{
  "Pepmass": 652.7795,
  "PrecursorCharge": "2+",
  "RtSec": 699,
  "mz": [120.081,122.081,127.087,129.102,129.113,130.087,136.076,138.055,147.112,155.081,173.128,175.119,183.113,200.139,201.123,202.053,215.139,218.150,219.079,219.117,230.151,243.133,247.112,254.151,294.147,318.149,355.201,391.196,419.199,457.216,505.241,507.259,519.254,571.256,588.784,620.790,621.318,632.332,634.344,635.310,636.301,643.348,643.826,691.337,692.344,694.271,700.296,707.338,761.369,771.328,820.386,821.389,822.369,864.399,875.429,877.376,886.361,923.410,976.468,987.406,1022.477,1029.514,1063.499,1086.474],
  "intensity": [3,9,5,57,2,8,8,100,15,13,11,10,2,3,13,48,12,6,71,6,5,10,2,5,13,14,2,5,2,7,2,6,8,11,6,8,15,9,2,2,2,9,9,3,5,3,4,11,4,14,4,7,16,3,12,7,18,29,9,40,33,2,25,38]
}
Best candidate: AM[Oxidation]VTDAENYM[Oxidation]K
Match confidence: 99%
Modified residues: oxidation on M2 and oxidation on M10
Formula: C53H85N13O21S2
Theoretical neutral mass: 1303.5424 Da
Bonds covered: 9 of 10
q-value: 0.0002
Residues the ladder does not order: A1-M2
Marked peaks:
129.102 y1-H2O
130.087 y1-NH3
136.076 Imm-Y
147.112 y1
155.081 b2-CH4SO
219.079 b2
230.151 y2-CH4SO
254.151 b3-CH4SO
294.147 y2
318.149 b3
419.199 b4
457.216 y3
571.256 y4
636.301 y5-CH4SO
700.296 y5
707.338 y6-CH4SO
771.328 y6
886.361 y7
923.410 y8-CH4SO
987.406 y8
1022.477 y9-CH4SO
1086.474 y9
Probable co-eluting peptide: LESTNEIQSER [z=2] - y1 175.119, b2 243.133, y3 391.196, y4 519.254, y5 632.332, y8 976.468, y9 1063.499

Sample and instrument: Peptides were generated by digestion with trypsin. Fragmentation was carried out by HCD.